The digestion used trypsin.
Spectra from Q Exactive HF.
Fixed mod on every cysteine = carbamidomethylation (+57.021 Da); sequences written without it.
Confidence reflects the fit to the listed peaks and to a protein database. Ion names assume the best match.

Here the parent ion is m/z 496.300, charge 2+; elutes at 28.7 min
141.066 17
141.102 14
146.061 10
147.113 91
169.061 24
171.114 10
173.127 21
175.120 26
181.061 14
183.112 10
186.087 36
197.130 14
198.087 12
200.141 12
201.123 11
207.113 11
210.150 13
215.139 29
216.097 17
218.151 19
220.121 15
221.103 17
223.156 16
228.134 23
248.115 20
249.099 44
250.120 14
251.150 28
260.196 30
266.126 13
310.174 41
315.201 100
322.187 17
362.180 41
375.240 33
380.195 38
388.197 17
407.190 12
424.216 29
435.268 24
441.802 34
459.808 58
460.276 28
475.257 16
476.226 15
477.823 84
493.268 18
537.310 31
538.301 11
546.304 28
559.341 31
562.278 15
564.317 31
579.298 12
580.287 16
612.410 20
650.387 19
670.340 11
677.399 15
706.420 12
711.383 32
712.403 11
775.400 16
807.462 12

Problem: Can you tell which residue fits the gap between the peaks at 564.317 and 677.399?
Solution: gap=113.082; residue=leucine or isoleucine (L/I); residue mass=113.084

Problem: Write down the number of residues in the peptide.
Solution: Length: 9 residues.

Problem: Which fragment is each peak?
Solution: 147.113 [y1], 218.151 [y2], 315.201 [y3], 612.410 [y6], 375.240 [y7++], 380.195 [b3], 564.317 [b5], 677.399 [b6], 200.141 [y2-H2O], 201.123 [y2-NH3], 362.180 [b3-H2O], 546.304 [b5-H2O], 215.139 [a2], 322.187 [internal HLA]

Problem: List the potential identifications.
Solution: ELHLAIPAK - high